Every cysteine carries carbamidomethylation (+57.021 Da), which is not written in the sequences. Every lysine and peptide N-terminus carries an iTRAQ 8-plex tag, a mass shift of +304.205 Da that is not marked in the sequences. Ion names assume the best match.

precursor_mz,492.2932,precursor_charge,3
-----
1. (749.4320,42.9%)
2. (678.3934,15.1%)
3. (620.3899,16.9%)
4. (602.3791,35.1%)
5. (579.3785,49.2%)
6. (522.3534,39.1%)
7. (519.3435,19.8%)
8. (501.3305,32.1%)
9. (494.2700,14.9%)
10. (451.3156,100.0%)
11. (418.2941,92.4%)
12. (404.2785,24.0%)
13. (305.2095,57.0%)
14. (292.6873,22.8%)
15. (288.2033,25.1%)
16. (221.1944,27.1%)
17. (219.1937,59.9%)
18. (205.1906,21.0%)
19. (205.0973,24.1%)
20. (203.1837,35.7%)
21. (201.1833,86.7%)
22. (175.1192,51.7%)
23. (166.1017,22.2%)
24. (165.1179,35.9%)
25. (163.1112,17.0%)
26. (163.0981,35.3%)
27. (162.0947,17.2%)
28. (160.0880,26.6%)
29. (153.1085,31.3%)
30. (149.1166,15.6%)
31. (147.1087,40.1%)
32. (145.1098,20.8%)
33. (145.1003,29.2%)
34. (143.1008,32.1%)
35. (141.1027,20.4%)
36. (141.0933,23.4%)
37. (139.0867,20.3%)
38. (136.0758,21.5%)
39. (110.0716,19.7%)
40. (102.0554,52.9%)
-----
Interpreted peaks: 451.3156 = y1 +K, 522.3534 = y2 +A, 579.3785 = y3 +G, 418.2941 = b1 +L, 519.3435 = b2 +T, 620.3899 = b3 +T, 749.4320 = b4 +E, 501.3305 = b2-H2O, 602.3791 = b3-H2O, 102.0554 = E immonium, 305.2095 = intact tag
Peptide: LTTEFGAK, firm, 99%
Calculated mass: 1473.8653 Da
Precursor mass error: -5.1 ppm
Explained intensity: 39%
Cleavages seen: 7 of 7
Source protein: Photosystem II extrinsic protein U (psbU, B0JNP1)
Organism: Microcystis aeruginosa
Observed mass: 1473.858 Da
Order taken from the database: none

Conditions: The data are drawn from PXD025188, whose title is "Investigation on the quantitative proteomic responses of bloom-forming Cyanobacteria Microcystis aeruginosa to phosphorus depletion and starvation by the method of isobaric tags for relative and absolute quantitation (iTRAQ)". Organism of origin: Microcystis aeruginosa. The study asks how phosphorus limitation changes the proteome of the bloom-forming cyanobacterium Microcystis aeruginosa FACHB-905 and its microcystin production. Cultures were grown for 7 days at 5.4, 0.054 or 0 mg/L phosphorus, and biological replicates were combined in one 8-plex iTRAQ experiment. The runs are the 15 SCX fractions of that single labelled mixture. Digested with trypsin. Precursors were fragmented using HCD; instrument: Q Exactive HF.